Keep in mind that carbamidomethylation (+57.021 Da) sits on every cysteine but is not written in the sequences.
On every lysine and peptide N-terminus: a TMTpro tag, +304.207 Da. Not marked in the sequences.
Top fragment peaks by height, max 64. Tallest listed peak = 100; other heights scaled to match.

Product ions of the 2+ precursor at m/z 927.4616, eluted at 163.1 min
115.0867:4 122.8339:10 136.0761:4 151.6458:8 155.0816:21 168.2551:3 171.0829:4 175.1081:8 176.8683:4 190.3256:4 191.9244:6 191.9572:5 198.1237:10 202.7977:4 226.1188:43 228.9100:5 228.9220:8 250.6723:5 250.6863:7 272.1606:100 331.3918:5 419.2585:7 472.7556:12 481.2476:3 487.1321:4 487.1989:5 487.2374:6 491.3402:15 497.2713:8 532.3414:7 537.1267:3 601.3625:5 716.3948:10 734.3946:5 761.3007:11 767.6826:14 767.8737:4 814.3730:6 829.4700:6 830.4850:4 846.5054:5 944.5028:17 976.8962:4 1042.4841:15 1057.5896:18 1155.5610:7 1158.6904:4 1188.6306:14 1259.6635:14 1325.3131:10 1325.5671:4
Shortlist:
- NLS[Phospho]DIDLMAPQPGV, probability 99%
PTMs: phosphorylation on S3; Formula: C71[13C]7H130N17[15N]2O28PS; Monoisotopic mass: 1852.8967 Da; Precursor mass error: +6.5 ppm; Backbone bonds with an ion: 8 of 13; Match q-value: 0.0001; Source protein: Mitochondrial import receptor subunit TOM6 homolog (Tomm6, Q9CQN3); Residues: 61-74; Neutral mass: 1852.909 Da; Order taken from the database: S3-D4, I5-D6, M8-A9, P10-Q11, G13-V14
Ions assigned:
mz,ion
272.1606,y3
226.1188,int. PQ
155.0816,int. PG
1057.5896,b7-98
944.5028,b6-98
1042.4841,b6
1188.6306,b8-98
1259.6635,b9-98
198.1237,int. PQ-28
716.3948,b4-98
175.1081,y2
497.2713,y5
419.2585,b1
1155.5610,b7
532.3414,b2
814.3730,b4
829.4700,b5-98
601.3625,b3-98

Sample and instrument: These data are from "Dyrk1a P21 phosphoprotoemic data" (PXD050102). Species sampled: Mus musculus. The peptides come from proteins digested with trypsin. Tandem mass spectra were obtained on Orbitrap Fusion by means of HCD fragmentation.